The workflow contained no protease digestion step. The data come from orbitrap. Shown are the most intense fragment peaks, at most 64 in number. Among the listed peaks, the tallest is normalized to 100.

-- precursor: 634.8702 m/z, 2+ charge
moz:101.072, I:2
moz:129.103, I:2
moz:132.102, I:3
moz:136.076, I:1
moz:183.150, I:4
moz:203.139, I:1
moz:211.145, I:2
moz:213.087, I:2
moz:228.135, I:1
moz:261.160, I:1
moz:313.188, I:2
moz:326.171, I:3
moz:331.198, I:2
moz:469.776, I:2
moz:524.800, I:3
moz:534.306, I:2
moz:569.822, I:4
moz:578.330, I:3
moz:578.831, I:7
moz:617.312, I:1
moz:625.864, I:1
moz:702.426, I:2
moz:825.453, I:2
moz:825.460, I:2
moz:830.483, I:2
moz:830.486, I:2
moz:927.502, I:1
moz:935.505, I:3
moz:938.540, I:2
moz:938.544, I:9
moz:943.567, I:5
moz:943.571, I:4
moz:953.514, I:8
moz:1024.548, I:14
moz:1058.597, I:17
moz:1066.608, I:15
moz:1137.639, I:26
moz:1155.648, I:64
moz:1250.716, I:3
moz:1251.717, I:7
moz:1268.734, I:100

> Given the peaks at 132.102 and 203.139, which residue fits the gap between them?
A difference of 71.037 is observed; it matches alanine (A), residue mass 71.037.

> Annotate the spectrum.
1268.734: precursor
1155.648: y10
1137.639: b10
1058.597: y9
1066.608: b9
943.567: y8
183.150: a2
578.330: y10^2
326.171: b3
524.800: b9-H2O^2
132.102: y1
830.483: y7
213.087: internal-PD
101.072: imm Q
702.426: y6
331.198: y3
469.776: b8^2
211.145: b2
313.188: y3-H2O
938.540: b8
625.864: precursor-H2O^2
203.139: y2

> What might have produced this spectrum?
LPDLQRSKQAL, 99%

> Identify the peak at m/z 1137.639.
m/z 1137.639 = b10; the first 10 residues (LPDLQRSKQA), charge 1+.